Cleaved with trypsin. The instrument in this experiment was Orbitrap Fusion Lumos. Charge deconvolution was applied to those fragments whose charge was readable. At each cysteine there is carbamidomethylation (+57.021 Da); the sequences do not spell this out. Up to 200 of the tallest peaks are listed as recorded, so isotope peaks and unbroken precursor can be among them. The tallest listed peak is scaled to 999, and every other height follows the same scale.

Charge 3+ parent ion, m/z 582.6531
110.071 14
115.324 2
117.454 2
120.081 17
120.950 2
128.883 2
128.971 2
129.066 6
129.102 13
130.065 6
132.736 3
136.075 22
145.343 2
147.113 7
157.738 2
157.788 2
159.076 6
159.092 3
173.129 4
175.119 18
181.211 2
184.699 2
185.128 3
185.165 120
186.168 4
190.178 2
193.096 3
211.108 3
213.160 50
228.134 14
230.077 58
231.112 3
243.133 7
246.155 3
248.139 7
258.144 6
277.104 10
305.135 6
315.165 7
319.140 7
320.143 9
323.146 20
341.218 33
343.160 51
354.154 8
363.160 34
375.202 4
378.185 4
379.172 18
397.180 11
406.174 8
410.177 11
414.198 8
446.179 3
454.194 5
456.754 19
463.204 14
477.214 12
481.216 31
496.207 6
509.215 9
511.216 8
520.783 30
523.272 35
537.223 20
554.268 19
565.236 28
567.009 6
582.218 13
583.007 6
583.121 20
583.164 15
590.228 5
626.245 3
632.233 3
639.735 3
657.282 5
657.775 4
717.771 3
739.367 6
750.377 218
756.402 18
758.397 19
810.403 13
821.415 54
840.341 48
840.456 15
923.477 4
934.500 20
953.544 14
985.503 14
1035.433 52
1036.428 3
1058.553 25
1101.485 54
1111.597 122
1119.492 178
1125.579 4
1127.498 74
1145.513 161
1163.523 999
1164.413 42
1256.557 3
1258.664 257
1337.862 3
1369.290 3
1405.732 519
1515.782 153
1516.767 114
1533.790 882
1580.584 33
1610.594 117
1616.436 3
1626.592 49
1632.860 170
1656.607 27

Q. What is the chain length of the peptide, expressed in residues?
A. Its length is 14 residues.

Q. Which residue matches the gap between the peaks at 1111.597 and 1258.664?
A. It works out to 147.067, which fits phenylalanine (F) (residue mass 147.068).

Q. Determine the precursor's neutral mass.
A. 1744.937 Da, i.e. (m/z − 1.00728) × 3.

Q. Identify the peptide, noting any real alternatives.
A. IVQFFAQRPQVQER
Chance of being right: 99%

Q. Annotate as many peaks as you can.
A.
- 175.119: y1+
- 756.402: y6+
- 456.754: y7++
- 520.783: y8++
- 1111.597: y9+
- 1258.664: y10+
- 1405.732: y11+
- 1533.790: y12+
- 1632.860: y13+
- 213.160: b2+
- 341.218: b3+
- 739.367: y6-NH3+
- 1515.782: y12-H2O+
- 1516.767: y12-NH3+
- 758.397: y12-H2O++
- 185.165: a2+
- 228.134: internal-VQ
- 375.202: internal-VQF
- 120.081: imm(F)
- 186.168: a2+ isotope

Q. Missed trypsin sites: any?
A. Zero.

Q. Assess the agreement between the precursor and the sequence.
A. The theoretical value, m/z 582.6530, yields a relative error of +0.1 ppm.